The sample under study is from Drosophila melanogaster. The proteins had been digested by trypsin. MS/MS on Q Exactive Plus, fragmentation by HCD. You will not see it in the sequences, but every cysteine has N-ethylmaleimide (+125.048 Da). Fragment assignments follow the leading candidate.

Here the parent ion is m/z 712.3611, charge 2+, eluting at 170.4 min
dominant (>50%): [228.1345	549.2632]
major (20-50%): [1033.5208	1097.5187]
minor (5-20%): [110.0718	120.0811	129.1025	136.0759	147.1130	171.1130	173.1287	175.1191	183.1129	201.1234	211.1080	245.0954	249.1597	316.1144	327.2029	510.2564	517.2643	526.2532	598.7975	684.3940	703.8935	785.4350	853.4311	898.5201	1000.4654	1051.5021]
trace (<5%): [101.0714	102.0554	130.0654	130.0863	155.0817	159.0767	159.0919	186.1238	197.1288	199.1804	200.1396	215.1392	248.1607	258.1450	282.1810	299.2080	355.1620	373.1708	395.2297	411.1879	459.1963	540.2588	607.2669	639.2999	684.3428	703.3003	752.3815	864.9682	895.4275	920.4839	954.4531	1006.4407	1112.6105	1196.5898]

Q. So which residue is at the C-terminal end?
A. The residue is lysine (K).

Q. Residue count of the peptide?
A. 12 residues in total.

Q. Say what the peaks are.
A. 147.1130 -> y1 | 248.1607 -> y2 | 395.2297 -> y3 | 510.2564 -> y4 | 639.2999 -> y5 | 752.3815 -> y6 | 853.4311 -> y7 | 1000.4654 -> y8 | 1097.5187 -> y9 | 549.2632 -> y9++ | 1196.5898 -> y10 | 598.7975 -> y10++ | 228.1345 -> b2 | 327.2029 -> b3 | 129.1025 -> y1-H2O | 130.0863 -> y1-NH3 | 1033.5208 -> y9-CH4SO | 517.2643 -> y9-CH4SO++ | 540.2588 -> y9-H2O++ | 211.1080 -> b2-NH3 | 200.1396 -> a2 | 299.2080 -> a3 | 197.1288 -> internal-VP | 215.1392 -> internal-TL | 245.0954 -> internal-PM(ox) | 703.3003 -> internal-PM(ox)TLED | 102.0554 -> imm. E | 120.0811 -> imm. F

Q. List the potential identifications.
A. LNVPM(ox)TLEDFTK
P(correct): 99%

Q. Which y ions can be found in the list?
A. y1, y2, y3, y4, y5, y6, y7, y8, y9 and y10.

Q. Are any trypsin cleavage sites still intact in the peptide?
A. No.